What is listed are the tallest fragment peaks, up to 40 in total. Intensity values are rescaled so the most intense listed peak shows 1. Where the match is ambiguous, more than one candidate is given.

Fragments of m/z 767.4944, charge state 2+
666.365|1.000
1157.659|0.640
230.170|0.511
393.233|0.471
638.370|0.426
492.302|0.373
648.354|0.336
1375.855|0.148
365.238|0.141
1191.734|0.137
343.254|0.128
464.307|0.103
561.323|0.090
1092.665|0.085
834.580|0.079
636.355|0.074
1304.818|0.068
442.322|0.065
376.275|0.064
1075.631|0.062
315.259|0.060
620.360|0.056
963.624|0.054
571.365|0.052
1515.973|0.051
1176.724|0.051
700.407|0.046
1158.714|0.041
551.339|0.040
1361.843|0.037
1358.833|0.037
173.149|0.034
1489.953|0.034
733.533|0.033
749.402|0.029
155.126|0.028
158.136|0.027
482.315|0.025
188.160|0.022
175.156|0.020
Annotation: 376.275 y1; 733.533 y2; 834.580 y3; 963.624 y4; 482.315 y4++; 1092.665 y5; 1191.734 y6; 343.254 b1; 442.322 b2; 571.365 b3; 700.407 b4; 1158.714 b6; 1075.631 y5-NH3; 315.259 a1; 230.170 tag ion
First choice: (+229.16)-LVEETK(+229.16)K(+229.16)
Confidence in the match: 99%
Next best: none in contention
Modifications: a TMT 6/10/11-plex tag on the N-terminus, a TMT 6/10/11-plex tag on K6 and a TMT 6/10/11-plex tag on K7
Monoisotopic mass: 1532.9746 Da
Share of listed intensity explained: 25%
Cleavages seen: 6 of 6
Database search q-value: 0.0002
Neutral mass: 1532.974 Da
Order not fixed by the main ion series: none

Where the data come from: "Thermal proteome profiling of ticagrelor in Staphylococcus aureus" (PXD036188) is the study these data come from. This one is from Staphylococcus aureus. Sample conditions: tmt mix: ticagrelor doses and temperatures (2D thermal proteome profiling). The sample was digested using trypsin. Spectrometer: Q Exactive.